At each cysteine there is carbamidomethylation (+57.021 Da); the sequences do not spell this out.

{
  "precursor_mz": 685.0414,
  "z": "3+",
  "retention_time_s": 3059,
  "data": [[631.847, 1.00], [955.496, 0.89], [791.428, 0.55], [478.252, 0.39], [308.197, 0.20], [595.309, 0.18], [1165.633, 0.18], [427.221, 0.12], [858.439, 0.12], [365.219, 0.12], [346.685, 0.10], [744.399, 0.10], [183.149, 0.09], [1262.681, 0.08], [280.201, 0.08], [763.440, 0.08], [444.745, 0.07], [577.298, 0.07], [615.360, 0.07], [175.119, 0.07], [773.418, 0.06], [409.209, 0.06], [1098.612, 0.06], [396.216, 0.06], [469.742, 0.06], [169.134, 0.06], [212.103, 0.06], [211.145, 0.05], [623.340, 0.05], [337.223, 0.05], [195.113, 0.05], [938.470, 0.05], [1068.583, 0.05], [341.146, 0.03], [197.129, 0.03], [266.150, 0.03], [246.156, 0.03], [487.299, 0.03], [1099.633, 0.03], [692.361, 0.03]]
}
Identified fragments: 175.119 (y1+ +R) | 246.156 (y2+ +A) | 487.299 (y4+ +QL) | 615.360 (y5+ +Q) | 744.399 (y6+ +E) | 858.439 (y7+ +N) | 955.496 (y8+ +P) | 478.252 (y8++) | 1068.583 (y9+ +I) | 1165.633 (y10+ +P) | 1262.681 (y11+ +P) | 631.847 (y11++) | 211.145 (b2+ +PL) | 427.221 (b4+ +SE) | 595.309 (b6+ +PA) | 692.361 (b7+ +P) | 791.428 (b8+ +V) | 1098.612 (b11+ +PPI) | 938.470 (y8-NH3+) | 469.742 (y8-NH3++) | 409.209 (b4-H2O+) | 577.298 (b6-H2O+) | 773.418 (b8-H2O+) | 183.149 (a2+) | 763.440 (a8+) | 169.134 (internal-PV-CO) | 195.113 (internal-PP) | 197.129 (internal-PV) | 212.103 (internal-PN) | 266.150 (internal-PAP) | 308.197 (internal-PPI) | 341.146 (internal-PNE) | 365.219 (internal-PAPV)
Sequence: PLSEPAPVPPIPNEQQLAR
Reliability: 99%
Alternative assignments: -
Formula: C92H149N25O28
Share of listed intensity explained: 92%
Protein match: COP9 signalosome complex subunit 8 (COPS8, Q99627)
Observed mass: 2052.102 Da
Residues whose order the peaks leave open: P1-L2, S3-E4, P5-A6, Q16-L17

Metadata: Source organism: Homo sapiens. Precursors were fragmented using HCD.